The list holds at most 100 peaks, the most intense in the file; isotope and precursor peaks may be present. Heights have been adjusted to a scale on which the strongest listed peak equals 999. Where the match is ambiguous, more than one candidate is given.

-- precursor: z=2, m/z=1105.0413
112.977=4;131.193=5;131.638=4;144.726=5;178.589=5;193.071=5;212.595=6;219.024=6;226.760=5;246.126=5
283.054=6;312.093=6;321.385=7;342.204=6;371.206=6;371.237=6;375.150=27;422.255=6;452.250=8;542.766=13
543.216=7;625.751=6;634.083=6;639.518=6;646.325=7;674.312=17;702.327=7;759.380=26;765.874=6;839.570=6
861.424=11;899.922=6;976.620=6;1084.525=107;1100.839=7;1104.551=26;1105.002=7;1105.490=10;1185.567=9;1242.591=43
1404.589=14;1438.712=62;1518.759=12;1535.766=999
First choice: ISSEAWPPVGTPPSSESEPVR
Confidence: high
Mods: none; Chemical formula: C97H149N25O34; Theoretical neutral mass: 2208.0699 Da; Explained intensity: 85%; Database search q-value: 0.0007; Protein's organism: Homo sapiens; Stretches of unproven order: I1-A5, P8-V9, P12-E18, P19-R21
Marked peaks: y3 (371.237) | internal-SSEA (375.150) | internal-PPVGT (452.250) | y10++ (542.766) | b6 (674.312) | y15-H2O++ (759.380) | y16++ (861.424) | y10 (1084.525) | y11 (1185.567) | y12 (1242.591) | y14 (1438.712) | y15 (1535.766)

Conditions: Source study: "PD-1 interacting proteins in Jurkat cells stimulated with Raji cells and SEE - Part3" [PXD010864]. In terms of species, the sample is from Homo sapiens. The sample: strain: Jurkat T cells with Raji B cells; material: cell lysate; extract: Strep-Tactin affinity purification of PD-1 complexes. The digest was prepared with trypsin. The instrument in this experiment was Orbitrap Fusion Lumos. Peaks come from MaxQuant's processed lists, in which most multiply charged fragments are given as 1+.